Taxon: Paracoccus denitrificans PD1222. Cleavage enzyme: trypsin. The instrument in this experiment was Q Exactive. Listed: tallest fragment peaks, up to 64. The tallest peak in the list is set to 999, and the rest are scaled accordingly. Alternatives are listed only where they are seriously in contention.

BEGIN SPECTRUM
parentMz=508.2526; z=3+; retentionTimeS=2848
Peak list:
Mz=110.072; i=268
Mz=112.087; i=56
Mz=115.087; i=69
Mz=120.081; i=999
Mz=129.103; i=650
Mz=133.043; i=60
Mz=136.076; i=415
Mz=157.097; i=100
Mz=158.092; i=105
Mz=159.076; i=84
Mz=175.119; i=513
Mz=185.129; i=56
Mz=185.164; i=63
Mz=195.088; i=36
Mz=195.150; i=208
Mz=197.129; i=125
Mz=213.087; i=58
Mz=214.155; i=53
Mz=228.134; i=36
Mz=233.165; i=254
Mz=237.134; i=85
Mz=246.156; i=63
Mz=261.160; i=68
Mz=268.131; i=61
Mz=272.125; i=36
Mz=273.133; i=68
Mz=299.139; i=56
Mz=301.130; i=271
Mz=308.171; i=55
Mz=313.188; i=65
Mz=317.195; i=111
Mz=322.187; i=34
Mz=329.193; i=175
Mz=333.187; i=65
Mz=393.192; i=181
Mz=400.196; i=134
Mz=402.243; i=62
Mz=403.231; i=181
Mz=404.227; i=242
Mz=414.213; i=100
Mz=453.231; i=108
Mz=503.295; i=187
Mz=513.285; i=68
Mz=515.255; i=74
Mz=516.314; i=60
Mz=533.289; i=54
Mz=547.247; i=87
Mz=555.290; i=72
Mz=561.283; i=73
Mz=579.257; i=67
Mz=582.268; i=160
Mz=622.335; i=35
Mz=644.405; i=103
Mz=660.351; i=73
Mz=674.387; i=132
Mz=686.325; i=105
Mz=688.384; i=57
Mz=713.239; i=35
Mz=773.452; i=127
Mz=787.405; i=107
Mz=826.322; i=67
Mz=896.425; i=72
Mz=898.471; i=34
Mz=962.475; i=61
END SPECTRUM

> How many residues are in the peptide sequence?
13 amino acid residues.

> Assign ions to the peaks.
* 175.119 = y1
* 393.192 = y3
* 579.257 = y5
* 962.475 = y9
* 261.160 = b2
* 561.283 = b4
* 660.351 = b5
* 158.092 = y1-NH3
* 329.193 = y3-CH4SO
* 515.255 = y5-CH4SO
* 686.325 = y7-CH4SO
* 898.471 = y9-CH4SO
* 233.165 = a2
* 533.289 = a4
* 400.196 = internal YHV
* 414.213 = internal LYH
* 513.285 = internal LYHV
* 110.072 = imm. H
* 112.087 = imm. R-NH3
* 120.081 = imm. F
* 136.076 = imm. Y

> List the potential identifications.
1. FLYHVLGNGEAM[Oxidation]R (almost certain, 99%)

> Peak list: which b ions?
b2, b4 and b5.